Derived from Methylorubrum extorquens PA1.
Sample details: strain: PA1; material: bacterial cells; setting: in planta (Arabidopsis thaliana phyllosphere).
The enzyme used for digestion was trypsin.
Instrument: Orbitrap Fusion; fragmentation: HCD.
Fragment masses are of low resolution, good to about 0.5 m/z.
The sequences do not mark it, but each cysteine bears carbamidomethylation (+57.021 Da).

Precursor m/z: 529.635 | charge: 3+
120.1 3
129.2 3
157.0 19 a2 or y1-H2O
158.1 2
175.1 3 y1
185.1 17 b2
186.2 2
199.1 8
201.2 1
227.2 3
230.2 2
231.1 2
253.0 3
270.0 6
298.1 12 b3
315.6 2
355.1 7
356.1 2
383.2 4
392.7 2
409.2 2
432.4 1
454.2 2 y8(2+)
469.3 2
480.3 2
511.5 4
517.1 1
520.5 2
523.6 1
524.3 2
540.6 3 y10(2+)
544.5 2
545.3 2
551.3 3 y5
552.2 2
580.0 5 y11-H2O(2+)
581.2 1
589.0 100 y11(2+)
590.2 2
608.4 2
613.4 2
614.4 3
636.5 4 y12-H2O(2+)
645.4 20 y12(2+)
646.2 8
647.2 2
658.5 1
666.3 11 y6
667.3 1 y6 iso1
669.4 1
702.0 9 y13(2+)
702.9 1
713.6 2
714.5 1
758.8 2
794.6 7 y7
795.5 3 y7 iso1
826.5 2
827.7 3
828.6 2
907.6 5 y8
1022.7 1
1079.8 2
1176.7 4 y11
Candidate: ALLLPGDIKDAAYAR
Chance of being right: 99%
Lower-ranked matches: none close
Mods: none
Molecular formula: C72H119N19O21
Theoretical neutral mass: 1585.8828 Da
Bonds covered: 9 of 14
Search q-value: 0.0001
Order taken from the database: A1-L2, G6-D7, A11-A14